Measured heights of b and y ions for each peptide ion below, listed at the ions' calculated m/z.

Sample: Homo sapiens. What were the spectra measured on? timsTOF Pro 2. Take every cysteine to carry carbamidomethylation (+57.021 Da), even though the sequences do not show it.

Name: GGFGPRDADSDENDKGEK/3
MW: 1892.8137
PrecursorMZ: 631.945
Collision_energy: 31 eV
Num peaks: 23
333.177 58 y3
410.196 47 y7++
461.272 47 y4
511.225 91 y9++
538.226 73 b11++
576.299 38 y5
604.257 88 y11++
687.321 31 b7
690.342 46 y6
758.358 51 b8
788.348 58 y14++
809.840 100 b16++
816.858 50 y15++
819.384 36 y7
873.385 75 b9
874.361 55 b17++
890.393 28 y16++
934.411 5 y8
960.417 40 b10
1021.443 62 y9
1075.444 24 b11
1136.470 46 y10
1204.487 17 b12

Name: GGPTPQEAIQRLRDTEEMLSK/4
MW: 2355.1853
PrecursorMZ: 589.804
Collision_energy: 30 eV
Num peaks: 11
234.145 100 y2
313.151 92 b4
478.269 34 y4
607.312 15 y5
702.889 96 b13++
837.402 52 y7
851.426 69 b9
909.973 57 y15++
952.429 23 y8
974.002 57 y16++
1022.528 57 y17++

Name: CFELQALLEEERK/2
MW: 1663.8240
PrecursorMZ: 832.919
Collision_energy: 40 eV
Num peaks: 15
308.106 47 b2
432.257 79 y3
437.149 51 b3
550.233 63 b4
561.299 69 y4
678.292 61 b5
690.342 43 y5
749.329 49 b6
803.426 19 y6
862.413 100 b7
916.510 36 y7
975.497 73 b8
987.547 68 y8
1115.605 33 y9
1228.690 41 y10

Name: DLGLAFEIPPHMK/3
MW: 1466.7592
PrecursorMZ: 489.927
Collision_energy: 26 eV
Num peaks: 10
286.140 89 b3
470.261 48 b5
512.265 59 y4
609.318 95 y5
617.329 100 b6
661.334 54 b12++
722.402 23 y6
851.444 100 y7
859.456 21 b8
998.513 67 y8

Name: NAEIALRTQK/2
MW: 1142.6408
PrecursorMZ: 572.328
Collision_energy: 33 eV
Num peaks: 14
315.130 97 b3
376.219 72 y3
428.214 76 b4
499.251 41 b5
532.320 58 y4
612.335 74 b6
645.404 100 y5
716.441 75 y6
768.436 34 b7
829.525 85 y7
869.484 11 b8
958.568 44 y8
997.543 27 b9
1029.605 51 y9

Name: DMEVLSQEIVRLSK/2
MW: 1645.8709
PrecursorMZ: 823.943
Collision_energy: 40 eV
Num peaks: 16
247.075 43 b2
376.117 47 b3
475.186 22 b4
503.330 58 y4
588.270 100 b5
602.398 27 y5
715.482 47 y6
844.525 41 y7
932.403 21 b8
972.584 37 y8
1059.616 39 y9
1144.555 21 b10
1172.700 43 y10
1271.768 22 y11
1413.741 30 b12
1500.773 14 b13

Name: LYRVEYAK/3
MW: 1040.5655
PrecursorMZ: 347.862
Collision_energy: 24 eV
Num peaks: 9
381.213 37 y3
383.216 35 y6++
433.256 17 b3
464.748 100 y7++
510.256 25 y4
532.324 31 b4
609.324 18 y5
661.367 26 b5
765.425 25 y6

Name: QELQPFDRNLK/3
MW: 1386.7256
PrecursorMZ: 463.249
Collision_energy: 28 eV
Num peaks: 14
371.193 16 b3
374.240 14 y3
445.248 100 y7++
499.251 13 b4
509.277 14 y8++
530.341 7 y4
564.775 21 b9++
565.819 21 y9++
621.317 14 b10++
645.368 13 y5
743.372 1 b6
792.436 12 y6
889.489 10 y7
1017.548 6 y8

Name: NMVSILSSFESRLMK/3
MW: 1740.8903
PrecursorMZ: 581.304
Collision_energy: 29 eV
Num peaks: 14
246.091 100 b2
345.159 40 b3
499.260 28 y8++
542.776 49 y9++
599.318 67 y10++
655.860 54 y11++
699.376 52 y12++
748.911 50 y13++
763.413 49 y6
814.431 26 y14++
910.482 35 y7
997.514 75 y8
1084.546 61 y9
1197.630 29 y10

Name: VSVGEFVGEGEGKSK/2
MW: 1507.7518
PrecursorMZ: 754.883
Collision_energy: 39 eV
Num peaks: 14
343.198 54 b4
419.261 32 y4
472.240 42 b5
605.325 100 y6
619.309 26 b6
718.377 32 b7
734.368 34 y7
791.389 82 y8
890.458 64 y9
1037.526 39 y10
1166.569 28 y11
1223.590 32 y12
1322.659 27 y13
1362.654 39 b14